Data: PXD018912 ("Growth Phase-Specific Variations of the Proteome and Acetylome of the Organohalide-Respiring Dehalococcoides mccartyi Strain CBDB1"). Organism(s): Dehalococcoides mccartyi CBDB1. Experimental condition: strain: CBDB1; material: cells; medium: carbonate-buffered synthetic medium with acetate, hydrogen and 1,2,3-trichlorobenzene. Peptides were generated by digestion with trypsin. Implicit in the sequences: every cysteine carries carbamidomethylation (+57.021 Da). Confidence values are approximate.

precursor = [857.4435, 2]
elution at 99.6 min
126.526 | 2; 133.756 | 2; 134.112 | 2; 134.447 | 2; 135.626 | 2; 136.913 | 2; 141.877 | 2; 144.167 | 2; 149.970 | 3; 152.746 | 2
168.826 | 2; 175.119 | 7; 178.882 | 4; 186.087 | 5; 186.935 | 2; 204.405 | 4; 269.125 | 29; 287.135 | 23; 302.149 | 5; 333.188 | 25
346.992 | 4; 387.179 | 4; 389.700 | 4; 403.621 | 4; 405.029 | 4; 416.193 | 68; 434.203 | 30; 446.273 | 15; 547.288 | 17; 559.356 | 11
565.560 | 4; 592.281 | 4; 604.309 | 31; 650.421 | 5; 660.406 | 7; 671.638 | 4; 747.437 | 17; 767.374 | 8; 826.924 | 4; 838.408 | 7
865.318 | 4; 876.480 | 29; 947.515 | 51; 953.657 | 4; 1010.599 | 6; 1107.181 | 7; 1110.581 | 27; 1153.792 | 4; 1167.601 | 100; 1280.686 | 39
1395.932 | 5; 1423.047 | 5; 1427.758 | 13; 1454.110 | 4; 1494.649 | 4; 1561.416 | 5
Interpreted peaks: 175.119: y1, 333.188: y3, 446.273: y4, 559.356: y5, 660.406: y6, 747.437: y7, 876.480: y8, 947.515: y9, 1110.581: y10, 1167.601: y11, 1280.686: y12, 1427.758: y13, 186.087: b2, 287.135: b3, 434.203: b4, 547.288: b5, 604.309: b6, 767.374: b7, 838.408: b8, 269.125: b3-H2O, 416.193: b4-H2O
Ranked matches:
- [+43.0058]-AATFLGYAESTIISAR: probable
Modified residues: carbamylation on the N-terminus | Mass error: -0.5 ppm | Matched intensity: 82% | Bonds covered: 13 of 15 | Protein's organism: Dehalococcoides mccartyi | Neutral mass: 1712.872 Da | Order not fixed by the main ion series: A1-A2, S14-A15